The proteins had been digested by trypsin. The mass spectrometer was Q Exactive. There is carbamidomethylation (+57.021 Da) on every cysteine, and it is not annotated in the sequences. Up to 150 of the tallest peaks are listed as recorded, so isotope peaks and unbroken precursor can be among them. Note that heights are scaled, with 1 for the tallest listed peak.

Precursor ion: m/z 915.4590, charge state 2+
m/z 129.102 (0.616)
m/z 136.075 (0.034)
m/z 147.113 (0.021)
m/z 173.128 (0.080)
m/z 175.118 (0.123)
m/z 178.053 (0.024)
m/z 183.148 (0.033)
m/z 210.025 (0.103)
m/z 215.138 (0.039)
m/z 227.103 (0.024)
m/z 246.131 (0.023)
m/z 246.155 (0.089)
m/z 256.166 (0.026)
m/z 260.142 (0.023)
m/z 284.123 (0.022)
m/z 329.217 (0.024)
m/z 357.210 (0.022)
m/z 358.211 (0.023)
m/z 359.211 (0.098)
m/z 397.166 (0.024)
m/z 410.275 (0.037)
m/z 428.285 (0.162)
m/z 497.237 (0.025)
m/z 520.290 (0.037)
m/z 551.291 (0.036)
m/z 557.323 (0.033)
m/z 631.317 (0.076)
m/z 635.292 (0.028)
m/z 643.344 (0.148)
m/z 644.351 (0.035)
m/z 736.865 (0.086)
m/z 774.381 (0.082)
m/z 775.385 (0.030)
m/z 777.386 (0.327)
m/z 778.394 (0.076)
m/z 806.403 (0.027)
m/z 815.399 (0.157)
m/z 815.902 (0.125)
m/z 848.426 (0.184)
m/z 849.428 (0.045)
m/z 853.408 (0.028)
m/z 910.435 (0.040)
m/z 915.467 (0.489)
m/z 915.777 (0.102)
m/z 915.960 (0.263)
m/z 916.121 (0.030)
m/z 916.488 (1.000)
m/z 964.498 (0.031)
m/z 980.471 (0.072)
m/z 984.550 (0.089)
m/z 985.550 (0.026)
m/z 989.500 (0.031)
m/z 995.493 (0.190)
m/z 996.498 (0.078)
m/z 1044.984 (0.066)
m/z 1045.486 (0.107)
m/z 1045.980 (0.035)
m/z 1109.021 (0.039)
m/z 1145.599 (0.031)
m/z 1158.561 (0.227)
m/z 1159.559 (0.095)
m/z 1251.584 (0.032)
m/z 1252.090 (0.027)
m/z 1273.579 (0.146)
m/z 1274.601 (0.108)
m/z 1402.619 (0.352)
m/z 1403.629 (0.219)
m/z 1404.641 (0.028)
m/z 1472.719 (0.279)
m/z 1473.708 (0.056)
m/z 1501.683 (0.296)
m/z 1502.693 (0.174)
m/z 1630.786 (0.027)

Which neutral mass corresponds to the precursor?
Subtract 1.00728 from the m/z and multiply the result by 2: 1828.903 Da.

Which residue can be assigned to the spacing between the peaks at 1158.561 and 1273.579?
The two peaks differ by 115.018; this matches aspartate (D), residue mass 115.027.

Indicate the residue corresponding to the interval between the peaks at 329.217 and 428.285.
It works out to 99.068, which fits valine (V) (residue mass 99.068).

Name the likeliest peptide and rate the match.
SIKVEDYFAPETFQR
Posterior probability: 0.99

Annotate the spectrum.
Y immonium (136.075); a2 (173.128); y1 (175.118); int PE (227.103); b3 (329.217); int KVE (357.210); b4-H2O (410.275); b4 (428.285); y4 (551.291); b5 (557.323); y6 (777.386); y6 13C (778.394); y13-H2O++ (806.403); y13++ (815.399); y13++ 13C (815.902); y7 (848.426); y7 13C (849.428); y8 (995.493); y8 13C (996.498); y9 (1158.561); y9 13C (1159.559); y10 (1273.579); y11 (1402.619); y11 13C (1403.629); y11 13C2 (1404.641); y12 (1501.683); y12 13C (1502.693)